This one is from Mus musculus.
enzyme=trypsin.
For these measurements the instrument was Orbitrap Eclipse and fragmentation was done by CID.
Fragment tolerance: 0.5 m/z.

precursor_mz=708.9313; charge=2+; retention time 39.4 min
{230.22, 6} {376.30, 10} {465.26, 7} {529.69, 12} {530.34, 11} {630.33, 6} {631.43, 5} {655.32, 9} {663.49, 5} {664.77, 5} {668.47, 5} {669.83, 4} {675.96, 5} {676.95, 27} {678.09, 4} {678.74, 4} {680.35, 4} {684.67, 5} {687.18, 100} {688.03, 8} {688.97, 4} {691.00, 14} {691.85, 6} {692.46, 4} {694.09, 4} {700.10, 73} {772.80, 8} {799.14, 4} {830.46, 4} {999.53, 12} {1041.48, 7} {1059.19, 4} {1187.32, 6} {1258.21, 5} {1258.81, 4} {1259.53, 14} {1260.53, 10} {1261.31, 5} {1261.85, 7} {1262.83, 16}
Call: [TMT6plex]-EEVNIARK[TMT6plex] [0.80] / [TMT6plex]-EAEARLAAK[TMT6plex] [0.05] / other [0.15]
The fragments do not clearly separate these candidates.
Neutral mass: 1415.848 Da
Fragment annotation (best match):
y1 376.30
y5 830.46
y6++ 465.26
y7++ 529.69
precursor-H2O++ 700.10